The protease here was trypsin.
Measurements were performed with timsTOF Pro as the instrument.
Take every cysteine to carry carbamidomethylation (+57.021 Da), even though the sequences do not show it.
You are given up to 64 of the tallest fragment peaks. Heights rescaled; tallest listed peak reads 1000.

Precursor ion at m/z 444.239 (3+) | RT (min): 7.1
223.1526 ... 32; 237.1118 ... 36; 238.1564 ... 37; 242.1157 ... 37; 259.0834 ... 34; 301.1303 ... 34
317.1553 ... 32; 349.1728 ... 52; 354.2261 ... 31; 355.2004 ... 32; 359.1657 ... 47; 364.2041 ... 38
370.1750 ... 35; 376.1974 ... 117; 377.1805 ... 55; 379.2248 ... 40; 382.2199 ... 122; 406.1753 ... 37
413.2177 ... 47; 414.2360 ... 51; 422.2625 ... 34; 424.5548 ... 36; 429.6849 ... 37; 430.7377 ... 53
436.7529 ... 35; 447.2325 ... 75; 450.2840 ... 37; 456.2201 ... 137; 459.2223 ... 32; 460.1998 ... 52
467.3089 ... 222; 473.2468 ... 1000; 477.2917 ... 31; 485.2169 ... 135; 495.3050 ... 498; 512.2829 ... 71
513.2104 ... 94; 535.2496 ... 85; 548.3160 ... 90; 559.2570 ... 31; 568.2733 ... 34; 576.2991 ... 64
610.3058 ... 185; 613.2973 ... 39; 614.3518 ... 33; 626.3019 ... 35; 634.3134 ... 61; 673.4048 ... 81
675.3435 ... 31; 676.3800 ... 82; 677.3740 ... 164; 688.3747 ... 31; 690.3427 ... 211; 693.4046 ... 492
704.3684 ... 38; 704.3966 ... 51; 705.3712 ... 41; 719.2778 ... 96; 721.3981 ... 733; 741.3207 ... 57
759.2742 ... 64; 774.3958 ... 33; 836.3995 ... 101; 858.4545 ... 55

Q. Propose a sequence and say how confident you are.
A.
  RPQLPEHPSNR (99%)

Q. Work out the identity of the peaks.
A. 473.2468 y4 | 721.3981 b6 | 495.3050 b4 | 693.4046 a6 | 467.3089 a4 | 610.3058 y5 | 456.2201 y4-NH3 | 382.2199 b3 | 376.1974 y3 | 836.3995 y7 | 858.4545 b7 | 359.1657 y3-NH3 | 704.3684 b6-NH3 | 364.2041 b3-H2O | 370.1750 y6^2 | 354.2261 a3 | 477.2917 b4-H2O

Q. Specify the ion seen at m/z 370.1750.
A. Ion y6^2 is the peak at m/z 370.1750: the last 6 residues (EHPSNR), charge 2+.

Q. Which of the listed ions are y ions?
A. y3, y4, y5, y6 and y7.

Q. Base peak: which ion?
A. Identity of m/z 473.2468: y4 - the last 4 residues (PSNR), charge 1+.

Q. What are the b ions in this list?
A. b3, b4, b6 and b7.